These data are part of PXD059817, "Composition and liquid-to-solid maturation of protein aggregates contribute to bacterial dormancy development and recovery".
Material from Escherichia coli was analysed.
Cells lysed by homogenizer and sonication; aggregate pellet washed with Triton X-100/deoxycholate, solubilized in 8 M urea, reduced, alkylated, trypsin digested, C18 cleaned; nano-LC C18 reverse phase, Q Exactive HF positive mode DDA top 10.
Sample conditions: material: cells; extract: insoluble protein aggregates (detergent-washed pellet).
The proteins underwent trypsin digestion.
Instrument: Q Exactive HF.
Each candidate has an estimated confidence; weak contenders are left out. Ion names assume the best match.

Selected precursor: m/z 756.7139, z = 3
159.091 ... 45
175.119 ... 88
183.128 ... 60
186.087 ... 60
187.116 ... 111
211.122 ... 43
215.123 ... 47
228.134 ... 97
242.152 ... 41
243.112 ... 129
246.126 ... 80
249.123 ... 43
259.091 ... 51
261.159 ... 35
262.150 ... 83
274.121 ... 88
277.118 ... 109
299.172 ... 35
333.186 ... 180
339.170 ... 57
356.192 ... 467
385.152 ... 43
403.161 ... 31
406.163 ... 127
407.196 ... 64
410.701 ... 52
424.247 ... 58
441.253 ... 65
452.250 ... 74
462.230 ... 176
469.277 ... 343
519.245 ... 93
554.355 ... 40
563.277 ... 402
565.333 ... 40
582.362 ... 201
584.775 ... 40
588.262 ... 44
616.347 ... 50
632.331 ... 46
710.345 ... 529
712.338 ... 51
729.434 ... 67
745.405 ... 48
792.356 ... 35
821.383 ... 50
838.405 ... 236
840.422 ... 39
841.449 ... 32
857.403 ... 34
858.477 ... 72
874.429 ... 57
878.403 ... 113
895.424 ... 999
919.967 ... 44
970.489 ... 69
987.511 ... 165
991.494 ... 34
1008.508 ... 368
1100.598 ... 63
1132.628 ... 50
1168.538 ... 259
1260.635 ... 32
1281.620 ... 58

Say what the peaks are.
175.12 (y1), 262.15 (y2), 333.19 (y3), 462.23 (y4), 563.28 (y5), 710.35 (y6), 838.41 (y7), 895.42 (y8), 1008.51 (y9), 1168.54 (y10), 584.78 (y10(2+)), 1281.62 (y11), 228.13 (b2), 356.19 (b3), 469.28 (b4), 582.36 (b5), 729.43 (b6), 858.48 (b7), 987.51 (b8), 1100.60 (b9), 1260.64 (b10), 821.38 (y7-NH3), 410.70 (y7-H2O(2+)), 878.40 (y8-NH3), 452.25 (b4-NH3), 565.33 (b5-NH3), 841.45 (b7-NH3), 970.49 (b8-NH3), 186.09 (internal GQ), 246.13 (internal LC(cam)-CO), 249.12 (internal FT), 259.09 (internal EE), 261.16 (internal IF), 274.12 (internal LC(cam)), 277.12 (internal FE), 299.17 (internal LGQ), 385.15 (internal ELC(cam)-H2O), 403.16 (internal ELC(cam)), 406.16 (internal FEE), 519.25 (internal IFEE)

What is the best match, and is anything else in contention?
INQIIFEELC(cam)LGQFTEASR 99%

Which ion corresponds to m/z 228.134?
The peak at m/z 228.134 comes from b2, that is, the first 2 residues (IN), charge 1+.

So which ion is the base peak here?
It is y8 at m/z 895.424: the last 8 residues (GQFTEASR), charge 1+.

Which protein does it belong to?
L-aspartate/glutamate-specific racemase (ygeA, A0A0H3JGH6), residues 157 to 175.

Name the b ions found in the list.
b2, b3, b4, b5, b6, b7, b8, b9 and b10.